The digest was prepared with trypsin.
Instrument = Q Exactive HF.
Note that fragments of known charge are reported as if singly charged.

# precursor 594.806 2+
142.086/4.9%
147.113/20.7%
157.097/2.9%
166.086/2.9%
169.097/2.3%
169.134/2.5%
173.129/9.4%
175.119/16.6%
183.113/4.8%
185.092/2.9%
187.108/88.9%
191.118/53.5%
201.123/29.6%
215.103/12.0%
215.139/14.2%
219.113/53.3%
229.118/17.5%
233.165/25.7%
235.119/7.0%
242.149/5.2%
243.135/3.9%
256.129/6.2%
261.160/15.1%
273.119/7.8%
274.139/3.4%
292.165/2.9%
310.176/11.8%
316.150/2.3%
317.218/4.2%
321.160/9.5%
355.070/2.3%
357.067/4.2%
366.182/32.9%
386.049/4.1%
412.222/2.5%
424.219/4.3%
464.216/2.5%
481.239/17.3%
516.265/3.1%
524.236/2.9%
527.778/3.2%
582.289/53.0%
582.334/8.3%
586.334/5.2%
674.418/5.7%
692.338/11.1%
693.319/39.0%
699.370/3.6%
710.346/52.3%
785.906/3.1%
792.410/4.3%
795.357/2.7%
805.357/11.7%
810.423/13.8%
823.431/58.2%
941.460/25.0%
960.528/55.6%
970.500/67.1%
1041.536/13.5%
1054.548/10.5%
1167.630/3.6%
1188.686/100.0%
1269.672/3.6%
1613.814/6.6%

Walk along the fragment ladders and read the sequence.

For precursor m/z 594.806 and charge 2+: neutral mass 1187.597 Da.

The y series is read from the C-terminus and starts from water plus a proton (19.018):
y1 147.113: +128.095 = K
y2 310.176: +163.063 = Y
y3 424.219: +114.043 = N
y4 481.239: +57.020 = G
y5 582.289: +101.050 = T
y6 710.346: +128.057 = Q
y7 823.431: +113.085 = L/I
y8 970.500: +147.069 = F
y9 1041.536: +71.036 = A
From the final y ion to the full peptide (MH+): 147.07 = F

b-ion series, N-terminus onward, starting at 1.007 (a proton):
b2 219.113: +218.106 = possibly A + F
b3 366.182: +147.069 = F

The peptide matched here is FAFLQTGNYK; its mass is calculated as 1187.598 Da. These steps cannot tell L from I.

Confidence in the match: 99%
Peak identities:
- y1, 147.113
- a2, 191.118
- b2, 219.113
- int. FL-CO, 233.165
- int. LQ, 242.149
- int. FL, 261.160
- int. TGN, 273.119
- y2-H2O, 292.165
- y2, 310.176
- b3, 366.182
- y7^2, 412.222
- y3, 424.219
- y4-NH3, 464.216
- y4, 481.239
- y5, 582.289
- y6-H2O, 692.338
- y6-NH3, 693.319
- y6, 710.346
- y7, 823.431
- y8, 970.500
- y9, 1041.536